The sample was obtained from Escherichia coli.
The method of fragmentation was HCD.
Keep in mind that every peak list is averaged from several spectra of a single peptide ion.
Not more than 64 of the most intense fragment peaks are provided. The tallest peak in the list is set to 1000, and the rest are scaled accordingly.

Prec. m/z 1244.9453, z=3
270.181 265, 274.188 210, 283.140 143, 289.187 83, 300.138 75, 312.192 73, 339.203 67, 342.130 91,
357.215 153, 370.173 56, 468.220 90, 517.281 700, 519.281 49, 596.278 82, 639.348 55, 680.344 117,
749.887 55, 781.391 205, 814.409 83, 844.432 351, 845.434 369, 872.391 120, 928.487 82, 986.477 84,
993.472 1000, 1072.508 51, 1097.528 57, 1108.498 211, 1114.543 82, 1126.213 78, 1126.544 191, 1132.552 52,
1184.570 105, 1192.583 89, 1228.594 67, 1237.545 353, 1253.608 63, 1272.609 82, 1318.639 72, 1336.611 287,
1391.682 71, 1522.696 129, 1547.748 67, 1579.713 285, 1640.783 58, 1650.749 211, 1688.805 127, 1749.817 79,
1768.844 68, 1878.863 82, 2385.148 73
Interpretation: VVASPGQGQQFEIQASKVEVAGWVEDPDTYPMAAK (0.99)
Modifications: none
Molecular formula: C166H254N42O54S
Calculated mass: 3731.8141 Da
Bond coverage: 18 of 34
Taxon: Escherichia coli
Order not fixed by the main ion series: V1-A3, P5-Q7, G8-E12, I13-Q14, A15-V18, P27-D28, P31-M32, A33-K35
Ion assignments:
270.181 265 "b3", 274.188 210 "?", 283.140 143 "int. PGQ", 289.187 83 "y3", 300.138 75 "int. PMA", 312.192 73 "?", 339.203 67 "b4-18", 342.130 91 "int. EDP",
357.215 153 "b4", 370.173 56 "int. SPGQ", 468.220 90 "int. PGQGQ", 517.281 700 "y5", 519.281 49 "?", 596.278 82 "int. PGQGQQ", 639.348 55 "b7", 680.344 117 "y6",
749.887 55 "?", 781.391 205 "y7", 814.409 83 "?", 844.432 351 "?", 845.434 369 "?", 872.391 120 "?", 928.487 82 "?", 986.477 84 "?",
993.472 1000 "y9", 1072.508 51 "?", 1097.528 57 "?", 1108.498 211 "y10", 1114.543 82 "?", 1126.213 78 "?", 1126.544 191 "?", 1132.552 52 "y21^2",
1184.570 105 "?", 1192.583 89 "?", 1228.594 67 "b12", 1237.545 353 "y11", 1253.608 63 "?", 1272.609 82 "?", 1318.639 72 "?", 1336.611 287 "y12",
1391.682 71 "?", 1522.696 129 "y13", 1547.748 67 "y28^2", 1579.713 285 "y14", 1640.783 58 "?", 1650.749 211 "y15", 1688.805 127 "y31^2", 1749.817 79 "y16",
1768.844 68 "?", 1878.863 82 "y17", 2385.148 73 "?"